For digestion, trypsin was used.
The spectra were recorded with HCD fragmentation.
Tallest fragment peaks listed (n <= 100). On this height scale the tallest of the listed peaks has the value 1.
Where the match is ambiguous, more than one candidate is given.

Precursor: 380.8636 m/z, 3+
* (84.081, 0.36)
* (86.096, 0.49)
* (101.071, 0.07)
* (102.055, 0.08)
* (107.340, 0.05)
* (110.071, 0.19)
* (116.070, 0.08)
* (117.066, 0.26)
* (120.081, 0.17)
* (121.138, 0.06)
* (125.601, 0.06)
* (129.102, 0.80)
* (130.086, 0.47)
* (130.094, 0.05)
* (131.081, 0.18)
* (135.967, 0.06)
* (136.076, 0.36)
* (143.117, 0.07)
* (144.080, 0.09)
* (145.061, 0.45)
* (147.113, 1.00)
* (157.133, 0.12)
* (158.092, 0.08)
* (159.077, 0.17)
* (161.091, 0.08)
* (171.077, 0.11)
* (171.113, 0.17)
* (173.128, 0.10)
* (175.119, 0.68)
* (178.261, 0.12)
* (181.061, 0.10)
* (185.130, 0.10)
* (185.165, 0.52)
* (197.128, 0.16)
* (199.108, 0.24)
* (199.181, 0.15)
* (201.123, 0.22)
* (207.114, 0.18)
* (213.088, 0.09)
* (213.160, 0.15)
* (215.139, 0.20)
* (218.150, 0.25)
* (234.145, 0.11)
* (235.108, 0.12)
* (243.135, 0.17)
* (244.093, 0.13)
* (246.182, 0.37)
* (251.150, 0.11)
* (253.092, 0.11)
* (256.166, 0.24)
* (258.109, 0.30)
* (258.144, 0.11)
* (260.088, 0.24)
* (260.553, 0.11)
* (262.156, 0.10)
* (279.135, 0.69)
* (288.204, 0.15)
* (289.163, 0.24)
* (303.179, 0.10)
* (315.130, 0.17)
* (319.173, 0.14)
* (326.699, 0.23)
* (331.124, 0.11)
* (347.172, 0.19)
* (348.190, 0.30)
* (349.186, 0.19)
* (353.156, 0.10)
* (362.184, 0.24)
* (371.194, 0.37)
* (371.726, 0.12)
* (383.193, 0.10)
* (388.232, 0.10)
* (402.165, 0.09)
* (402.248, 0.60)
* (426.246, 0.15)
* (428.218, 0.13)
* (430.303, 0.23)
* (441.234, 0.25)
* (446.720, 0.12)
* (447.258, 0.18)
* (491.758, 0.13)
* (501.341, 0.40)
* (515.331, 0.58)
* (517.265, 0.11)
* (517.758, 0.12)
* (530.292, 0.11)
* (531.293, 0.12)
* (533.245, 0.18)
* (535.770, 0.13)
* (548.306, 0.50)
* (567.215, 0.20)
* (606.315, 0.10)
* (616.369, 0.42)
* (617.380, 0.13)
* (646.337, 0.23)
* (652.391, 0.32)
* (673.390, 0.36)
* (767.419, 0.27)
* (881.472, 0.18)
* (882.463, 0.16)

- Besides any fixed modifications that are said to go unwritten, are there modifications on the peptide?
  No, none.

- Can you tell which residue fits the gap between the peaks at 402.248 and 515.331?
  The peaks are 113.083 apart, matching leucine or isoleucine (L/I) with residue mass 113.084.

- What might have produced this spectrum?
  - ASTNDHILNR, 99%

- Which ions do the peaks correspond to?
  86.10  imm(L/I)
110.07  imm(H)
131.08  a2
158.09  y1-NH3
159.08  b2
175.12  y1
289.16  y2
326.70  y5++
331.12  internal TND
402.25  y3
441.23  y7++
491.76  y8++
515.33  y4
652.39  y5
767.42  y6

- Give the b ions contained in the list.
  b2.